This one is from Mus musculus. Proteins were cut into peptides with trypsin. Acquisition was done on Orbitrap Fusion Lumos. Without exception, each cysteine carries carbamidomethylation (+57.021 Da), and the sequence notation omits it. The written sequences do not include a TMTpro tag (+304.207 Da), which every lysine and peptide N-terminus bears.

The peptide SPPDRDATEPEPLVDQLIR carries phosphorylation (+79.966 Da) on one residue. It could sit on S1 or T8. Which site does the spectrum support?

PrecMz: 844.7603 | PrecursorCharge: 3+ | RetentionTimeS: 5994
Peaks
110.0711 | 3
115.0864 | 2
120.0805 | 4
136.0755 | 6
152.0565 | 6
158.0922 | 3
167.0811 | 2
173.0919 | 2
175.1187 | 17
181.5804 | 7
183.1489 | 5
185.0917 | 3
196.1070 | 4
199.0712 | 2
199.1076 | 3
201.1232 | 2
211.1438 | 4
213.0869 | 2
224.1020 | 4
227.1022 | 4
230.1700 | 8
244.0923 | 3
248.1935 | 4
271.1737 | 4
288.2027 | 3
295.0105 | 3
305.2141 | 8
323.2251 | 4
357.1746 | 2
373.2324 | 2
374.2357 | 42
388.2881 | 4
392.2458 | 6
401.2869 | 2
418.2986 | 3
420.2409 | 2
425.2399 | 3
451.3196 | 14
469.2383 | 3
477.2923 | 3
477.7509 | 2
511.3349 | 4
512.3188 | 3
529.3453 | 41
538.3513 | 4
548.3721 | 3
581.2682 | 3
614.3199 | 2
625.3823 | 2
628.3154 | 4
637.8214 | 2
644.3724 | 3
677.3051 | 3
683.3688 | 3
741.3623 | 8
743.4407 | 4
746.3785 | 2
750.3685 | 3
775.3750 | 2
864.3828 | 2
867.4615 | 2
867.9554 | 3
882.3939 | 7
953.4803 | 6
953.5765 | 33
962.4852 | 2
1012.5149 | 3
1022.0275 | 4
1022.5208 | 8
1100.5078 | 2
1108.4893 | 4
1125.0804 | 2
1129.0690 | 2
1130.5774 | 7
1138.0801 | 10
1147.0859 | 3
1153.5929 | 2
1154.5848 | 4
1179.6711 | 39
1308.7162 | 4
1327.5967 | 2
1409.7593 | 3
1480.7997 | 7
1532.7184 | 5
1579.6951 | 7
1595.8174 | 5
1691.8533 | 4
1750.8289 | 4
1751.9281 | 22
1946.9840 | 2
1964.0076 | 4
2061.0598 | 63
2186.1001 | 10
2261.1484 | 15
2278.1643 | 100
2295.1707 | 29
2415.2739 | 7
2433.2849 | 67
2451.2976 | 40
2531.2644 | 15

ion(s): y13 at 1480.7997, y15 at 1751.9281 and y18 at 2061.0598 | fits: S1 | does not fit: T8. Site: S1. Peptide: S[Phospho]PPDRDATEPEPLVDQLIR.

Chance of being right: 99%
Matched peaks:
ion	m/z
y1	175.12
y2	288.20
y3	401.29
y4	529.35
y5	644.37
y6	743.44
y8	953.58
y8 2+	477.29
y10	1179.67
y11	1308.72
y12	1409.76
y13	1480.80
y14	1595.82
y15	1751.93
y17	1964.01
y18	2061.06
b9 2+	677.31
b11	1579.70
y1-NH3	158.09
y2-NH3	271.17
y4-H2O	511.33
y4-NH3	512.32
y15-H2O 2+	867.46
y15-NH3 2+	867.96
y17-NH3	1946.98
y18-H2O 2+	1022.03
y18-NH3 2+	1022.52
b4-H3PO4	683.37
b5-H3PO4 2+	420.24
b6-H3PO4 2+	477.75
b9-H3PO4 2+	628.32
b11-H3PO4 2+	741.36
b13-H3PO4	1691.85
b15-H3PO4 2+	953.48
int(DQL)	357.17
int(PLVD)	425.24
int(PPDRD)	581.27
cleaved tag	305.21